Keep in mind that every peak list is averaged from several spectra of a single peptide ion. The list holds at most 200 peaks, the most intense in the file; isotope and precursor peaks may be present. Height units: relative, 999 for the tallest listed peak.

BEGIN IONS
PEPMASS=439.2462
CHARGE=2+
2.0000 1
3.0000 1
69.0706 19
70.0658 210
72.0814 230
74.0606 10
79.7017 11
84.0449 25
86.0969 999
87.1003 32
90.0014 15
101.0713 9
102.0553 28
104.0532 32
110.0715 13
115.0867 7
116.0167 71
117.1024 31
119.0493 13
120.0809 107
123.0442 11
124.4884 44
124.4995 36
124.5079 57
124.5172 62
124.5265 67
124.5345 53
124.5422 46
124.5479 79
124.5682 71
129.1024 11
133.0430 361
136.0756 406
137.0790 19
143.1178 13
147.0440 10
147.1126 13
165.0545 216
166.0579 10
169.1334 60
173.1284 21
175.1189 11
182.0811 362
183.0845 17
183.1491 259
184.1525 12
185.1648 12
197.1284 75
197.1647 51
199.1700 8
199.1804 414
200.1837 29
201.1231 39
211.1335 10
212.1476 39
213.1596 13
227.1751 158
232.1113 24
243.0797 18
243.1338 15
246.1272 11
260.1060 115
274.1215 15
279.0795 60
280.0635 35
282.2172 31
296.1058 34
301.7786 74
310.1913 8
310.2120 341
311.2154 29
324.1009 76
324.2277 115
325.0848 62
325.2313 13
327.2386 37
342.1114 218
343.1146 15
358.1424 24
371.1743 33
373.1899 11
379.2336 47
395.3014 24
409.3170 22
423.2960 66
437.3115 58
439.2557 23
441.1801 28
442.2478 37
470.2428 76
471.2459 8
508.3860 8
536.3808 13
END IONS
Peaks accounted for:
  86.0969 imm(L/I)
  199.1804 a2
  136.0756 imm(Y)
  182.0811 y1
  133.0430 imm(C(cam))
  310.2120 internal PLV
  72.0814 imm(V)
  342.1114 y2
  70.0658 imm(P)
  227.1751 b2
  324.2277 b3
  260.1060 internal VC[+57.0215]
  470.2428 internal PLVC[+57.0215]
  324.1009 y2-18
  423.2960 internal LPLV
  437.3115 b4
  87.1003 imm(L/I) isotope
  311.2154 internal PLV isotope
  200.1837 a2 isotope
  441.1801 y3
  232.1113 internal VC[+57.0215]-28
  409.3170 a4
  137.0790 imm(Y) isotope
  183.0845 y1 isotope
  343.1146 y2 isotope
  325.2313 b3 isotope
  213.1596 internal LV
  536.3808 b5
  185.1648 internal LV-28
  373.1899 internal LVC[+57.0215]
  471.2459 internal PLVC[+57.0215] isotope
  508.3860 a5
Call: ILPLVC[+57.0215]Y
Reliability: 99%
PTMs: carbamidomethylation on C6 | Chemical formula: C42H68N8O10S | Share of listed intensity explained: 65% | Backbone bonds with an ion: 5 of 6 | Protein: Omega-amidase YafV (yafV, Q47679) | Position in protein: 136-142 | Protein's organism: Escherichia coli | Residues the ladder does not order: none

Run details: The sample was taken from Escherichia coli. Fragmentation type: HCD.